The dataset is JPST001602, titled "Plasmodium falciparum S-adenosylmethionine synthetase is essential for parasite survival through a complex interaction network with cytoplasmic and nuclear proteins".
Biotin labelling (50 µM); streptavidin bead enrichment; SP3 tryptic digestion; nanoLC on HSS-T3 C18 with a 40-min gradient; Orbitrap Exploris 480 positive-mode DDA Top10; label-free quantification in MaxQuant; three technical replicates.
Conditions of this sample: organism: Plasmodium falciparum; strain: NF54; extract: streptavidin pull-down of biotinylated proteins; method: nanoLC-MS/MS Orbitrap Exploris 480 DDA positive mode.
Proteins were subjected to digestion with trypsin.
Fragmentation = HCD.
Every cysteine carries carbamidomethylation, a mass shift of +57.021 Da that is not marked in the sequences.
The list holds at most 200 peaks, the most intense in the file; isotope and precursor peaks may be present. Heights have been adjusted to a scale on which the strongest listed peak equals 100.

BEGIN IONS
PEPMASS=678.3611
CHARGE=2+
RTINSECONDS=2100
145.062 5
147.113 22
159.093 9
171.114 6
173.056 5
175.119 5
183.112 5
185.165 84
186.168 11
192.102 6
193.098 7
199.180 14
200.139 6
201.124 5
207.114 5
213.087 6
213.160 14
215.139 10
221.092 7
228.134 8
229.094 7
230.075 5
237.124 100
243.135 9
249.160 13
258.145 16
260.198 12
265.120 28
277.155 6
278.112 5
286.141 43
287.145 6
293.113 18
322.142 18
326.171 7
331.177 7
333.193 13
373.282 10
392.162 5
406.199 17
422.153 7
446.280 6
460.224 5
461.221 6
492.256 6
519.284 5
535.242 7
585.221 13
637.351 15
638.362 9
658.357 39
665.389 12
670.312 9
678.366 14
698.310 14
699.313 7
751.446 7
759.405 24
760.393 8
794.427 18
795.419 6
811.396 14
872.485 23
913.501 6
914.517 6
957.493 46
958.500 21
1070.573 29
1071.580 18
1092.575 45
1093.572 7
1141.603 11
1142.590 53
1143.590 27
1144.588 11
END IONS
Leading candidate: DGIIYEYELIK 0.99
Precursor mass error: +4.1 ppm
Intensity explained: 29%
Neutral mass: 1354.708 Da
Peak annotations: 957.493 -> y7, 286.141 -> b3, 1070.573 -> y8, 147.113 -> y1, 958.500 -> y7 M+1, 794.427 -> y6, 1071.580 -> y8 M+1, 406.199 -> int. IYE, 258.145 -> a3, 333.193 -> y5(2+), 585.221 -> int. YEYE, 260.198 -> y2, 665.389 -> y5, 373.282 -> y3, 535.242 -> int. EYEL, 422.153 -> int. EYE, 287.145 -> b3 M+1, 519.284 -> int. IIYE, 145.062 -> a2, 173.056 -> b2